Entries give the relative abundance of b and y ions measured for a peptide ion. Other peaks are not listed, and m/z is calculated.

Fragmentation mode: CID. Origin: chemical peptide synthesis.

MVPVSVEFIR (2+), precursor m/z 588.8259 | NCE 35
231.116, 4.0 b2
473.771, 100.0 y8²⁺
564.314, 1.0 y4
750.414, 3.0 y6
946.536, 18.0 y8

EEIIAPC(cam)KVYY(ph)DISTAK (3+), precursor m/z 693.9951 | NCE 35
259.092, 2.0 b2
372.177, 2.0 b3
406.230, 1.0 y4
439.189, 6.0 y7²⁺
485.261, 1.0 b4
519.314, 1.0 y5
520.720, 6.0 y8²⁺
556.298, 2.0 b5
570.255, 3.0 y9²⁺
634.341, 3.0 y6
714.317, 1.0 y11²⁺
762.844, 100.0 y12²⁺
781.336, 1.0 b12²⁺
798.362, 60.0 y13²⁺
854.904, 22.0 y14²⁺
877.370, 4.0 y7
911.446, 10.0 y15²⁺
1040.544, 4.0 b9

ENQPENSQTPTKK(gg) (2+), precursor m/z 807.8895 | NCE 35
261.156, 2.0 y1
372.151, 21.0 b3
389.251, 2.0 y2
452.248, 7.0 y7²⁺
490.298, 1.0 y3
573.791, 2.0 y9²⁺
587.351, 100.0 y4
622.318, 78.0 y10²⁺
677.815, 19.0 b12²⁺
686.347, 24.0 y11²⁺
688.399, 23.0 y5
712.290, 4.0 b6
743.368, 14.0 y12²⁺
799.322, 96.0 b7
903.489, 20.0 y7
1017.532, 24.0 y8
1028.428, 13.0 b9
1125.481, 2.0 b10
1146.575, 4.0 y9
1226.528, 15.0 b11
1243.628, 57.0 y10

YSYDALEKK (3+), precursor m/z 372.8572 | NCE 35
138.108, 2.0 y2²⁺
147.113, 3.0 y1
251.103, 17.0 b2
259.171, 3.0 y4²⁺
275.208, 8.0 y2
294.689, 33.0 y5²⁺
352.203, 8.0 y6²⁺
404.250, 8.0 y3
433.735, 69.0 y7²⁺
477.251, 100.0 y8²⁺
517.334, 4.0 y4
529.193, 8.0 b4
588.372, 5.0 y5
600.230, 3.0 b5
703.398, 4.0 y6

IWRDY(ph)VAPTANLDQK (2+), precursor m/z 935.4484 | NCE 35
275.171, 4.0 y2
390.198, 5.0 y3
456.272, 6.0 b3
479.254, 1.0 y9²⁺
503.282, 4.0 y4
571.299, 8.0 b4
617.325, 11.0 y5
650.303, 1.0 y11²⁺
684.311, 4.0 b11²⁺
688.362, 6.0 y6
707.816, 1.0 y12²⁺
740.853, 6.0 b12²⁺
785.867, 10.0 y13²⁺
789.410, 6.0 y7
798.366, 2.0 b13²⁺
814.328, 6.0 b5
862.396, 5.0 b14²⁺
878.906, 7.0 y14²⁺
886.463, 100.0 y8
913.397, 33.0 b6
957.500, 21.0 y9
984.434, 57.0 b7
1056.568, 3.0 y10
1081.487, 2.0 b8
1182.534, 3.0 b9
1253.571, 4.0 b10
1299.598, 8.0 y11
1367.614, 8.0 b11
1414.625, 5.0 y12
1480.698, 12.0 b12
1595.725, 49.0 b13
1723.784, 3.0 b14

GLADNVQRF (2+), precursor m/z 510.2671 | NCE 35
166.086, 10.0 y1
171.113, 14.0 b2
242.150, 13.0 b3
322.187, 85.0 y2
332.182, 4.0 y5²⁺
357.177, 17.0 b4
389.696, 2.0 y6²⁺
425.214, 73.0 y7²⁺
427.728, 60.0 b8²⁺
450.246, 100.0 y3
471.220, 20.0 b5
481.756, 5.0 y8²⁺
549.314, 29.0 y4
570.288, 32.0 b6
663.357, 39.0 y5
698.347, 25.0 b7
778.384, 55.0 y6
849.421, 54.0 y7
854.448, 21.0 b8

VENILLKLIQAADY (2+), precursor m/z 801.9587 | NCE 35
297.108, 13.0 y2
343.161, 3.0 b3
368.145, 9.0 y3
439.182, 22.0 y4
456.245, 6.0 b4
567.241, 41.0 y5
569.329, 12.0 b5
618.390, 12.0 b11²⁺
653.908, 21.0 b12²⁺
680.325, 12.0 y6
682.413, 21.0 b6
711.422, 53.0 b13²⁺
810.508, 4.0 b7
921.504, 26.0 y8
923.592, 24.0 b8
1034.588, 21.0 y9
1036.677, 100.0 b9
1147.672, 15.0 y10
1164.735, 73.0 b10
1235.772, 21.0 b11
1260.756, 1.0 y11
1306.809, 21.0 b12
1374.799, 2.0 y12
1421.836, 2.0 b13

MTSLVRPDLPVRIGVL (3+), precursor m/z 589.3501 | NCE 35
233.095, 5.0 b2
344.694, 1.0 b6²⁺
377.253, 9.0 y7²⁺
433.212, 1.0 b4
507.276, 4.0 b9²⁺
532.280, 4.0 b5
539.835, 4.0 y10²⁺
555.802, 1.0 b10²⁺
557.377, 2.0 y5
617.885, 4.0 y11²⁺
656.445, 1.0 y6
667.419, 21.0 y12²⁺
723.961, 10.0 y13²⁺
753.498, 6.0 y7
767.477, 100.0 y14²⁺
768.440, 20.0 b14²⁺
817.974, 42.0 b15²⁺
866.582, 2.0 y8
1013.545, 2.0 b9